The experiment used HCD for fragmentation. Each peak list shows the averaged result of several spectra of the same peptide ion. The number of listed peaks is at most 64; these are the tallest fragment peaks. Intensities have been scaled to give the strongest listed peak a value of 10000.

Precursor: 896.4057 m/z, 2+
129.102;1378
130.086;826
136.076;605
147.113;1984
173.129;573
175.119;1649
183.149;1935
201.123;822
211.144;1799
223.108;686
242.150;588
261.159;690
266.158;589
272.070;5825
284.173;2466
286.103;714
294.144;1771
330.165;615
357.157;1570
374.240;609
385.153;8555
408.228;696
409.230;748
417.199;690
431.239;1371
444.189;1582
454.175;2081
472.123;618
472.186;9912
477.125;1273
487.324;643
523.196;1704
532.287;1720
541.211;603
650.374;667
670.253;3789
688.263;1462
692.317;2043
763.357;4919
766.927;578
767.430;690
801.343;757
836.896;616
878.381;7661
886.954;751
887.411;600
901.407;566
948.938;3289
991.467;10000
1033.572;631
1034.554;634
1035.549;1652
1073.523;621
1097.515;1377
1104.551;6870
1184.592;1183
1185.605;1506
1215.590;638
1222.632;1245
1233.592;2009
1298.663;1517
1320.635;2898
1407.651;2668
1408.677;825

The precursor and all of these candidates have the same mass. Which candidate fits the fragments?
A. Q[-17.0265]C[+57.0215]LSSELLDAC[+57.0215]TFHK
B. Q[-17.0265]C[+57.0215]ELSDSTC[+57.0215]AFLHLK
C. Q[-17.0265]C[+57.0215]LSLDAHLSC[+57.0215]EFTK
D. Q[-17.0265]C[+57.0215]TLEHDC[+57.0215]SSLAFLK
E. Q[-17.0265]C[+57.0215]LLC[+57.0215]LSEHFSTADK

Option A, Q[-17.0265]C[+57.0215]LSSELLDAC[+57.0215]TFHK.

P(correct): 0.99
Ion assignments: 129.102: y1-H2O+, 130.086: y1-NH3+, 147.113: y1+, 173.129: int LS-CO, 201.123: int LS, 266.158: y2-H2O+, 272.070: b2+, 284.173: y2+, 330.165: int SEL, 357.157: a3+, 385.153: b3+, 417.199: int LSSE, 431.239: y3+, 444.189: a4+, 454.175: b4-H2O+, 472.186: b4+, 532.287: y4+, 541.211: b5-H2O+, 670.253: b6-H2O+, 688.263: b6+, 692.317: y5+, 763.357: y6+, 801.343: b7+, 878.381: y7+, 991.467: y8+, 1104.551: y9+, 1215.590: y10-H2O+, 1233.592: y10+, 1320.635: y11+, 1407.651: y12+, 1408.677: y12+ iso1